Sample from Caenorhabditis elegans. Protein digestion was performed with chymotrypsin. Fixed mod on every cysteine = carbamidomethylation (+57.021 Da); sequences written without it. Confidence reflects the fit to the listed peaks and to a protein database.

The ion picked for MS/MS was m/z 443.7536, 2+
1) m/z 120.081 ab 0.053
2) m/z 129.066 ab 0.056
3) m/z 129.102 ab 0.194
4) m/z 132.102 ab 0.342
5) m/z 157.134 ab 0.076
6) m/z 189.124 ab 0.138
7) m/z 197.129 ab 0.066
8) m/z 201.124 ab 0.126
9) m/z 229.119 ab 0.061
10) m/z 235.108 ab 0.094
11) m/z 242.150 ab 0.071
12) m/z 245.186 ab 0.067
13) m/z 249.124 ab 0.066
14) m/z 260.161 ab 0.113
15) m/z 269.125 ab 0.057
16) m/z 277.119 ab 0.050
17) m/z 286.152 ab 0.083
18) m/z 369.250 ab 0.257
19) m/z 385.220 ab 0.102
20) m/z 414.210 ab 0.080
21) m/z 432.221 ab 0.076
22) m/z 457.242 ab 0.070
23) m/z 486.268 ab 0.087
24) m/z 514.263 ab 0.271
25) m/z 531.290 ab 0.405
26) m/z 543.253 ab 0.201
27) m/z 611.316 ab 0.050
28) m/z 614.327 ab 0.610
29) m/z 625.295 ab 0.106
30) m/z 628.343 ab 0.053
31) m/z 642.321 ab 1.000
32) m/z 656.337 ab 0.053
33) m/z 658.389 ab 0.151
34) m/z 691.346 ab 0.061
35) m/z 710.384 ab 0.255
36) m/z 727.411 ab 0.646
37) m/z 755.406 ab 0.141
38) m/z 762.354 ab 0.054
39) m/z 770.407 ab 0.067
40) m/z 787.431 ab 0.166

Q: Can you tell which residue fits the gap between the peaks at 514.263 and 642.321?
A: The gap amounts to 128.058; the matching residue is glutamine (Q) at residue mass 128.059.

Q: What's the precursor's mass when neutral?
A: It comes to 885.493 Da, via (m/z − 1.00728) × 2.

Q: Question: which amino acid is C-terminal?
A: Leucine or isoleucine (L/I).

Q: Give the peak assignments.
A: 132.102 = y1, 245.186 = y2, 658.389 = y5, 787.431 = y6, 229.119 = b2, 385.220 = b3, 514.263 = b4, 642.321 = b5, 755.406 = b6, 770.407 = y6-NH3, 249.124 = b4-NH3(2+), 625.295 = b5-NH3, 201.124 = a2, 486.268 = a4, 614.327 = a5, 727.411 = a6, 414.210 = REQ internal, 543.253 = EREQ internal

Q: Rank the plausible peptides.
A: {"VEREQLL": "99%"}

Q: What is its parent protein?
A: ATP synthase F(0) complex subunit B2, mitochondrial (asb-2, Q19126), residues 264 to 270.

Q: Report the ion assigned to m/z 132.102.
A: m/z 132.102 = y1; the last residue (L), charge 1+.